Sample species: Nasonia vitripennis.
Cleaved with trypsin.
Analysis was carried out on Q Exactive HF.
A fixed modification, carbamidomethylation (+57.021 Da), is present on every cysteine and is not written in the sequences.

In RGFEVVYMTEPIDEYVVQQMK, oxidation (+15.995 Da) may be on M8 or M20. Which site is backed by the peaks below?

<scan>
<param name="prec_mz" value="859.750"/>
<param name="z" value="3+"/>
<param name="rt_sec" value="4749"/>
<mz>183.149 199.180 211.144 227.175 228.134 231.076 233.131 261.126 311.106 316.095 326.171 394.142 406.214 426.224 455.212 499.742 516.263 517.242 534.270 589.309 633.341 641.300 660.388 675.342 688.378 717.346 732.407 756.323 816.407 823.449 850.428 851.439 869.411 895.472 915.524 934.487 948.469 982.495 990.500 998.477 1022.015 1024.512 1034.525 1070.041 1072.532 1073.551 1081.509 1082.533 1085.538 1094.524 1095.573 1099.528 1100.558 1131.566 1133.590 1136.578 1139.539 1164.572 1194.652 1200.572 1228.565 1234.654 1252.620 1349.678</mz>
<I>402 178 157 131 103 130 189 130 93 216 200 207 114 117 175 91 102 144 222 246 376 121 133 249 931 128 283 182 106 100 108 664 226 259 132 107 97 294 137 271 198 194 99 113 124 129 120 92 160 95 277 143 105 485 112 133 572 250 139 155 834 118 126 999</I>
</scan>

The modification is assigned to M8: RGFEVVYM[+15.9949]TEPIDEYVVQQMK. Ion(s) y9 at 1139.539, b10 at 1228.565 and y11 at 1349.678: match for M8, no match for M20.

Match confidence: 99%
Fragment assignments:
m/z 1349.68: y11
m/z 688.38: b6
m/z 1228.57: b10
m/z 851.44: b7
m/z 1139.54: y9
m/z 183.15: internal-PI-28
m/z 633.34: y5
m/z 732.41: y6
m/z 998.48: b8
m/z 895.47: y7
m/z 1164.57: b10-64
m/z 675.34: y11^2
m/z 589.31: b5
m/z 534.27: y4
m/z 326.17: internal-PID
m/z 1024.51: y8
m/z 455.21: internal-EPID
m/z 211.14: internal-PI
m/z 1200.57: a10
m/z 517.24: y4-17
m/z 1099.53: b9
m/z 261.13: y2-17
m/z 717.35: internal-PIDEYV
m/z 1252.62: y10
m/z 1081.51: b9-18
m/z 426.22: b7^2
m/z 406.21: y3
m/z 228.13: internal-VQ
m/z 516.26: y4-18
m/z 823.45: a7
m/z 311.11: internal-YM[+15.9949]
m/z 499.74: b8^2